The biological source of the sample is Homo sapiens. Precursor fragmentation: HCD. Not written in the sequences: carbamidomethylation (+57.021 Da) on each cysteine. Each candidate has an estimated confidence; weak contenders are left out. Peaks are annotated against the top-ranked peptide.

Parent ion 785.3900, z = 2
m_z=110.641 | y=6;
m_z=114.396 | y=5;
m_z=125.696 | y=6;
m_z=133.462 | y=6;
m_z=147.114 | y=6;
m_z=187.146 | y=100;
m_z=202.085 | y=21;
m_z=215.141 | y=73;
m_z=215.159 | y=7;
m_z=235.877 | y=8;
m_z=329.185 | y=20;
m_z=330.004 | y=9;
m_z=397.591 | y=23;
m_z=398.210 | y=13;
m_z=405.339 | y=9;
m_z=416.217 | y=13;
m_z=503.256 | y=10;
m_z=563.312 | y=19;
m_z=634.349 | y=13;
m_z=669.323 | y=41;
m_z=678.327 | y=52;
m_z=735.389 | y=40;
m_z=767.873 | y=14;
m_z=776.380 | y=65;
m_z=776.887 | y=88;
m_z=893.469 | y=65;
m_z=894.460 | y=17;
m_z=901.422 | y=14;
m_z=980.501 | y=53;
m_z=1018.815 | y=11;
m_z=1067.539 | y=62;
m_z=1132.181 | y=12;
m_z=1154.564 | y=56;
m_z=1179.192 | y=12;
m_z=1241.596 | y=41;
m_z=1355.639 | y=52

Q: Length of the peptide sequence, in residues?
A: It has 16 residues.

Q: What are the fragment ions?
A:
* 147.114 = y(1) +K
* 563.312 = y(5)
* 634.349 = y(6) +A
* 735.389 = y(7) +T
* 893.469 = y(9) +GT
* 980.501 = y(10) +S
* 1067.539 = y(11) +S
* 1154.564 = y(12) +S
* 1241.596 = y(13) +S
* 1355.639 = y(14) +N
* 678.327 = y(14)(2+)
* 215.141 = b(2) +TL
* 329.185 = b(3) +N
* 416.217 = b(4) +S
* 503.256 = b(5) +S
* 669.323 = y(14)-H2O(2+)
* 398.210 = b(4)-H2O
* 187.146 = a(2)
* 776.380 = precursor-H2O(2+)
* 776.887 = precursor-NH3(2+)
* 202.085 = NS internal

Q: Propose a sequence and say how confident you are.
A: TLNSSSSGTTASSLEK (confidence 0.99)